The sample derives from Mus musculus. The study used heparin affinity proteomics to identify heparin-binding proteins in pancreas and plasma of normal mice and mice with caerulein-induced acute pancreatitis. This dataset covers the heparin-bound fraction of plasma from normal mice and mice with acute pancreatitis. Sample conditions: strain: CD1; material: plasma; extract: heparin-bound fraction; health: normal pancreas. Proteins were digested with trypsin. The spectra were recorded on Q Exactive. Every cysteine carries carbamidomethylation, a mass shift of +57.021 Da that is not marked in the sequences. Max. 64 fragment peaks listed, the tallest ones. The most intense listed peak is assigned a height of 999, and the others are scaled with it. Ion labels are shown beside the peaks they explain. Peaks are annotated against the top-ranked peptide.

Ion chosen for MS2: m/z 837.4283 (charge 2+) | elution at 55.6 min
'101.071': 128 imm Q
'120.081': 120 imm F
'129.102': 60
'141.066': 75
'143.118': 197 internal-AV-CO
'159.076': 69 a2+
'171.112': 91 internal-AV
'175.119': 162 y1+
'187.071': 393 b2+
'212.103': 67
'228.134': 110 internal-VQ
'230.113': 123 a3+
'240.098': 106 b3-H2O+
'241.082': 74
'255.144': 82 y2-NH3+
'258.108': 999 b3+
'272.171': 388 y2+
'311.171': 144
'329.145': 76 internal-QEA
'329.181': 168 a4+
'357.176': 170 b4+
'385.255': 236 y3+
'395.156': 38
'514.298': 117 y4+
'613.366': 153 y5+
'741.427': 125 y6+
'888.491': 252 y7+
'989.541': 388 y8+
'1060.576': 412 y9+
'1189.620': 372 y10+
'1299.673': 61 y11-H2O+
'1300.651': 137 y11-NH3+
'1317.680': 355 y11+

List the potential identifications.
ADAVQEATFQVELPR
Match probability: 99%